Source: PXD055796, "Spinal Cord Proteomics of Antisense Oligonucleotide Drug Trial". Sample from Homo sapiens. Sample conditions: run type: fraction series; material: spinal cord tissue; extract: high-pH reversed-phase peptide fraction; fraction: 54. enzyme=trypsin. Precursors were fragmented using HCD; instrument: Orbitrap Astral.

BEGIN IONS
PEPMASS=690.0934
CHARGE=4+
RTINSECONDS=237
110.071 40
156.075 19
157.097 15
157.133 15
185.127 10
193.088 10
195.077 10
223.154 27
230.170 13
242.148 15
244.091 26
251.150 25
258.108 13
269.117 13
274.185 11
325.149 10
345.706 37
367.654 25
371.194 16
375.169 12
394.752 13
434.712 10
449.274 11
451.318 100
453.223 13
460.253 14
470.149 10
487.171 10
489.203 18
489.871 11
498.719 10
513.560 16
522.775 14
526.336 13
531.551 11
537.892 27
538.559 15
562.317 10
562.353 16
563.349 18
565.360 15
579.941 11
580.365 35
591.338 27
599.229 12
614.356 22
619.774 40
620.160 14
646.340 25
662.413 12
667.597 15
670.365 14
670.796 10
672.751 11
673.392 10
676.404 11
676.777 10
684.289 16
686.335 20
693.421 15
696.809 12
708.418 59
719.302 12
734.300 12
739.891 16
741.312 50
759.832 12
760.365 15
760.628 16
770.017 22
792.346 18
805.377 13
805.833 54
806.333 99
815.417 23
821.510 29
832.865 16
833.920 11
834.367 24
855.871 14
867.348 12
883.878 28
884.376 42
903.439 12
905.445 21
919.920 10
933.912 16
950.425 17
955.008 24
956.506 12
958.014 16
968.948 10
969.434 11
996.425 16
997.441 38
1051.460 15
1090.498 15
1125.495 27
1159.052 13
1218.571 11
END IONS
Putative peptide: HIDC(cam)AHVYQNENEVGVAIQEK(tmtpro) - almost certain, 99%
Modified residues: carbamidomethylation on C4 and a TMTpro tag on K21
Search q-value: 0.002
Protein match: Aldo-keto reductase family 1 member B1 (AKR1B1, P15121)
Location: 42-62
Neutral mass: 2756.344 Da
Stretches of unproven order: H1-I2, D3-H6, V7-Y8, Q9-N10, V14-G15, V16-A17
Labelled peaks:
451.318 → y1
580.365 → y2
708.418 → y3
821.510 → y4
251.150 → b2
734.300 → b6
367.654 → b6(2+)
996.425 → b8
498.719 → b8(2+)
619.774 → b10(2+)
684.289 → b11(2+)
741.312 → b12(2+)
805.833 → b13(2+)
883.878 → b15(2+)
562.353 → y2-H2O
345.706 → y3-H2O(2+)
223.154 → a2
110.071 → imm(H)
806.333 → b13(2+) 13C
884.376 → b15(2+) 13C